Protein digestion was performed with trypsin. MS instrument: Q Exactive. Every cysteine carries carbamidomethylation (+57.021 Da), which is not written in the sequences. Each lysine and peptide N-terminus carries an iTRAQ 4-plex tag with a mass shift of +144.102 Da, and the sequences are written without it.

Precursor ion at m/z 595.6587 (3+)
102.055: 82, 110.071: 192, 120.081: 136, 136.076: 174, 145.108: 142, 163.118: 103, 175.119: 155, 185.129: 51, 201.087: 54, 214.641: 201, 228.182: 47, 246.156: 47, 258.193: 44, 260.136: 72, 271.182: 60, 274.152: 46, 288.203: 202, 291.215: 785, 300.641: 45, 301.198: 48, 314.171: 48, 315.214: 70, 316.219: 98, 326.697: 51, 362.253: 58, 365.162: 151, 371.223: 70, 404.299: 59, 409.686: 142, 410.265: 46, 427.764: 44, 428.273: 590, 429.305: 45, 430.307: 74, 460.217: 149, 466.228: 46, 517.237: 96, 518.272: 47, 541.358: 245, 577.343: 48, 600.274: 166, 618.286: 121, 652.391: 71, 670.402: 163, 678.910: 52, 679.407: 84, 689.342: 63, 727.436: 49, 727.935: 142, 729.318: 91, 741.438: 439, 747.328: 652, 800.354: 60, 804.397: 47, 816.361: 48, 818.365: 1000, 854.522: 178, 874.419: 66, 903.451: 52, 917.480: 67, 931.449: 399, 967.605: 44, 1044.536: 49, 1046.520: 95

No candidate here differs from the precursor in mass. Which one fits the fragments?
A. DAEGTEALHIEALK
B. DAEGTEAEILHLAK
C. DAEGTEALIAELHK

The answer is C.

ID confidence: confident, 99%
What each peak is:
ion	m/z
b7	818.365
y1	291.215
b6	747.328
y2	428.273
y5	741.438
b8	931.449
y3	541.358
y2 2+	214.641
Imm-H	110.071
y6	854.522
b5-H2O	600.274
y4	670.402
b3	460.217
cleaved tag	145.108
b5	618.286
b4	517.237
b6-H2O	729.318
Imm-E	102.055
b1	260.136
y4-H2O	652.391
y5 2+	371.223
b7-H2O	800.354
y3 2+	271.182
int. AE	201.087
a8	903.451
y4-H2O 2+	326.697
int. AL	185.129
b9	1044.536
int. EAL	314.171
y2-H2O	410.265
y7	967.605
y6 2+	427.764